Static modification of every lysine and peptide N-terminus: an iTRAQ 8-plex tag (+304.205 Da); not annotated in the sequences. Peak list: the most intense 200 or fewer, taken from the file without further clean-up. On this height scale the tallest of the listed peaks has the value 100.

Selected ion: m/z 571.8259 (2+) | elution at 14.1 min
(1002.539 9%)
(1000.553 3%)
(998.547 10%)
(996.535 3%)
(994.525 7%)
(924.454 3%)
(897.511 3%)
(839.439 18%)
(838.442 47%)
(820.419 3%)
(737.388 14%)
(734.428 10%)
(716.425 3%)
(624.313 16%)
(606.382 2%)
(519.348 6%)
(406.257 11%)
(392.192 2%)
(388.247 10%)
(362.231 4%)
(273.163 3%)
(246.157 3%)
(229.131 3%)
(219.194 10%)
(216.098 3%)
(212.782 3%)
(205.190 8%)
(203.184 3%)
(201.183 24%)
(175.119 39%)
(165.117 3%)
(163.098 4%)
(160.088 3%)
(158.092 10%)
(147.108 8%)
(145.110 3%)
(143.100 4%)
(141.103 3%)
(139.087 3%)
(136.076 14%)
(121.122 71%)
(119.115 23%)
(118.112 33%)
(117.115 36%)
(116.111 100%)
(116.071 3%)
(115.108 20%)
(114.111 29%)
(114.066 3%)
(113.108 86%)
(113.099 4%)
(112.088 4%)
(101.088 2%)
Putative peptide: TISQYAR
Estimated confidence: 0.99
Formula: C43[13C]7H83N14[15N]O15
Precursor error: -2.3 ppm
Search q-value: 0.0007
Protein's organism: Acanthochromis polyacanthus
Stretches of unproven order: none
Ions assigned:
112.088: imm(R-NH3)
113.108: tag reporter
114.111: tag reporter
115.108: tag reporter
116.111: tag reporter
117.115: tag reporter
118.112: tag reporter
119.115: tag reporter
121.122: tag reporter
136.076: imm(Y)
158.092: y1-NH3
175.119: y1
216.098: int. SQ
229.131: y2-NH3
246.157: y2
392.192: y3-NH3
406.257: b1
519.348: b2
606.382: b3
624.313: y5
716.425: b4-H2O
734.428: b4
737.388: y6
897.511: b5

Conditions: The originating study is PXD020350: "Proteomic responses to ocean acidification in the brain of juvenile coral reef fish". The sample is from Acanthochromis polyacanthus. Recorded for this sample: material: whole brain; time: juvenile, 5 weeks old; extract: protein, tryptic peptides, SCX fractionated; mixed channels: control and elevated CO2 (short-term, long-term, inter-generational) for sensitive and tolerant parental phenotypes. Digestion: trypsin. The spectra were recorded on Q Exactive HF.